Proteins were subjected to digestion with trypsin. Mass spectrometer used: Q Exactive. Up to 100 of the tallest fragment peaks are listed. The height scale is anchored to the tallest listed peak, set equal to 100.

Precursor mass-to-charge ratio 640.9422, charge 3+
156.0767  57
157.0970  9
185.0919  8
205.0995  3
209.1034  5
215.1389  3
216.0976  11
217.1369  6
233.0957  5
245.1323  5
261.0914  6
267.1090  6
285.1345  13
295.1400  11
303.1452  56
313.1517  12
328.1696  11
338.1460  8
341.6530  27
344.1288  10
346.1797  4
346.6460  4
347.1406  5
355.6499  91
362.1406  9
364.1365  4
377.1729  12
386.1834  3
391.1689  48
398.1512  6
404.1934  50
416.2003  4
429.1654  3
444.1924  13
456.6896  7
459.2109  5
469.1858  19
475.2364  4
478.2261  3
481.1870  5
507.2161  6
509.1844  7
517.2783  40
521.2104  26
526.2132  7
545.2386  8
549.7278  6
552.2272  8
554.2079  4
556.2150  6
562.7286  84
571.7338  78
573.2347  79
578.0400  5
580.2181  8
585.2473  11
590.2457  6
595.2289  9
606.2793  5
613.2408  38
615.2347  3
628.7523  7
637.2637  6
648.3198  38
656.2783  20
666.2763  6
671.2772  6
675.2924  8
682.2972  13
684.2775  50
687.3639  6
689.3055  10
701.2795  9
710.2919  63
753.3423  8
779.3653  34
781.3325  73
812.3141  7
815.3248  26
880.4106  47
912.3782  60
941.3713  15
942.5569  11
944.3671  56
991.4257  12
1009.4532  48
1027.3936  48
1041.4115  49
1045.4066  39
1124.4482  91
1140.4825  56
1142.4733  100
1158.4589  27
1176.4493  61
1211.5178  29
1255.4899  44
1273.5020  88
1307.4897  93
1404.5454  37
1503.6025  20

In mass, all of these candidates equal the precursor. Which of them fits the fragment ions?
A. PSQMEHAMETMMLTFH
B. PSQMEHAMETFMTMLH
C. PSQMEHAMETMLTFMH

Candidate A, PSQMEHAMETMMLTFH. Matched ions (b and y): 27 for A, 20 for B and 23 for C.

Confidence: very high
Ion assignments: y_1 = 156.08, a_2 = 157.10, b_2 = 185.09, internal TM-CO = 205.10, internal HA = 209.10, internal LT = 215.14, internal SQ = 216.10, internal ML-CO = 217.14, internal TM = 233.10, internal ML = 245.13, internal ME = 261.09, internal EH = 267.11, y_2-H2O = 285.13, b_3-H2O = 295.14, y_2 = 303.15, b_3 = 313.15, internal MLT-H2O = 328.17, internal EHA = 338.15, internal MET-H2O = 344.13, internal MLT = 346.18, b_6-H2O++ = 346.65, b_6-NH3++ = 347.14, b_6++ = 355.65, internal MET = 362.14, internal TMM = 364.14, y_3-H2O = 386.18, b_7++ = 391.17, internal MEH = 398.15, y_3 = 404.19, a_4 = 416.20, b_4 = 444.19, b_8++ = 456.69, internal MEHA = 469.19, y_4 = 517.28, b_9++ = 521.21, a_5 = 545.24, b_5-NH3 = 556.22, b_10-H2O++ = 562.73, b_10++ = 571.73, b_5 = 573.23, b_11++ = 637.26, y_5 = 648.32, a_6 = 682.30, b_6 = 710.29, y_6 = 779.37, b_7 = 781.33, y_7 = 880.41, b_8 = 912.38, y_8 = 1009.45, b_9 = 1041.41, b_10-H2O = 1124.45, y_9 = 1140.48, b_10 = 1142.47, y_10 = 1211.52, b_11-H2O = 1255.49, b_11 = 1273.50, b_12 = 1404.55